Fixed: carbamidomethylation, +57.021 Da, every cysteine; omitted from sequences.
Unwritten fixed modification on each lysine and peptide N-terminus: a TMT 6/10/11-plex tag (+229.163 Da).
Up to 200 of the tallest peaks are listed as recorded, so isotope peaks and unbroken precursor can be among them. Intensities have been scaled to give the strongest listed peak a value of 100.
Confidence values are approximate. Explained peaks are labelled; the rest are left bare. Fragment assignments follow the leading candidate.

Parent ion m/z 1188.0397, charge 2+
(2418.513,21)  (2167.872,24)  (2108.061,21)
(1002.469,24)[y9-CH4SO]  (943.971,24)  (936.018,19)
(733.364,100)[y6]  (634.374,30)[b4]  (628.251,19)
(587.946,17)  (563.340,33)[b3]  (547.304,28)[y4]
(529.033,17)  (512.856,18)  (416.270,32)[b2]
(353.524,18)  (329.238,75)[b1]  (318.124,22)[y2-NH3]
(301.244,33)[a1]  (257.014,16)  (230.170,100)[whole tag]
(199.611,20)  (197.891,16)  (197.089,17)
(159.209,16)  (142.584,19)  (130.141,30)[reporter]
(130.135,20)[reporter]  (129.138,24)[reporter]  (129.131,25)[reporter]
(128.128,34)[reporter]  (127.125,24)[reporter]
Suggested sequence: VSFASTDEQDAM(ox)DGELVCR (prob. 90%)
Modified residues: oxidation on M12
Molecular formula: C94[13C]4H156N25[15N]O38S2
Calculated monoisotopic mass: 2374.0620 Da
Error: +1.2 ppm
Bonds covered: 6 of 18
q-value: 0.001
Stretches of unproven order: S5-D13, G14-E15, L16-R19

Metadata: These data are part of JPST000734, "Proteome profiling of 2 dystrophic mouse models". This one is from Mus musculus. Conditions of this sample: strain: C57BL/6 background; material: tibialis anterior muscle; health: mixed: healthy and Duchenne muscular dystrophy models; multiplexed genotypes: wild type, mdx, mdx52 (3 mice each); fraction: IEF fraction 03. Proteins were proteolysed with trypsin. Recorded with HCD fragmentation (instrument: Q Exactive).